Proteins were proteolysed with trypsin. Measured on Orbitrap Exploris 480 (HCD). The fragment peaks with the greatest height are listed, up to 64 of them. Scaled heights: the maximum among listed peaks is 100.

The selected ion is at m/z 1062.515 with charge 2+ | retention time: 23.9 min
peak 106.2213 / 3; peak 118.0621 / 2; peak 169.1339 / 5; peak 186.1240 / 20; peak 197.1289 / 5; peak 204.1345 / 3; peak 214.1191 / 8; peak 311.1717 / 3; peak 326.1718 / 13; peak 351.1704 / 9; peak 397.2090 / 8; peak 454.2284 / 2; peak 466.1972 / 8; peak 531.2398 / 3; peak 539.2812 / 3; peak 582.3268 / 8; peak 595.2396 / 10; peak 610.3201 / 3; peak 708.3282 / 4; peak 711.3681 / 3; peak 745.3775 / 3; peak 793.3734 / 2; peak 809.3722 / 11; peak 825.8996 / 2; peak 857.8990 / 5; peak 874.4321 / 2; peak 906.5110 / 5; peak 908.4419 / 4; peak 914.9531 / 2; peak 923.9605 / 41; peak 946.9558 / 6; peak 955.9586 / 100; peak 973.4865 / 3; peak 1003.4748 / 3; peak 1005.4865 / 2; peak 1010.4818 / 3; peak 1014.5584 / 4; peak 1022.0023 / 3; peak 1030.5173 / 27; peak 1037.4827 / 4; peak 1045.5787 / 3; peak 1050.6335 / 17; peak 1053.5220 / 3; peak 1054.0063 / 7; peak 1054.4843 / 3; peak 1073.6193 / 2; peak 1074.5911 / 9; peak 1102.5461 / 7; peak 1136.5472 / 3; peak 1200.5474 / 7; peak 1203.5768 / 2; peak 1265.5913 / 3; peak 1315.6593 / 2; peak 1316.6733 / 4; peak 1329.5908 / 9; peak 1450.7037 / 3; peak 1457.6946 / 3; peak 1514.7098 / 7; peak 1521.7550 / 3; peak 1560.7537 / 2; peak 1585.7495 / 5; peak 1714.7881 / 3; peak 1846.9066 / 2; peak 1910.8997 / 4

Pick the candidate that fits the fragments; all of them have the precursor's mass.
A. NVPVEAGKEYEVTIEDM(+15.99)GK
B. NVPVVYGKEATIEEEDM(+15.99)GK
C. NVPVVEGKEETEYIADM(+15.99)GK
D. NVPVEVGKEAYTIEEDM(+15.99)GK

Chosen: A (NVPVEAGKEYEVTIEDM(+15.99)GK).

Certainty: 99%
Fragment matches:
955.9586,y17++
923.9605,y17-CH4SO++
1030.5173,precursor-CH4SO++
186.1240,a2
326.1718,internal PVE
809.3722,y7
595.2396,y5
351.1704,y3
1329.5908,y11
397.2090,internal PVEA
582.3268,a6
214.1191,b2
466.1972,y4
1054.0063,precursor-NH3++
1514.7098,y13
1200.5474,y10
946.9558,y17-H2O++
857.8990,y15++
197.1289,internal VP
1585.7495,y14
169.1339,internal VP-CO
908.4419,y8
1910.8997,y17
1037.4827,y9
708.3282,y6
745.3775,y7-CH4SO
1265.5913,y11-CH4SO
1450.7037,y13-CH4SO
311.1717,b3
1136.5472,y10-CH4SO
531.2398,y5-CH4SO
204.1345,y2
610.3201,b6
1521.7550,y14-CH4SO
539.2812,b5
973.4865,y9-CH4SO
1457.6946,y12
1714.7881,y15
1005.4865,y18++
454.2284,b9-NH3++
825.8996,y15-CH4SO++
1315.6593,b12
793.3734,y14++
1846.9066,y17-CH4SO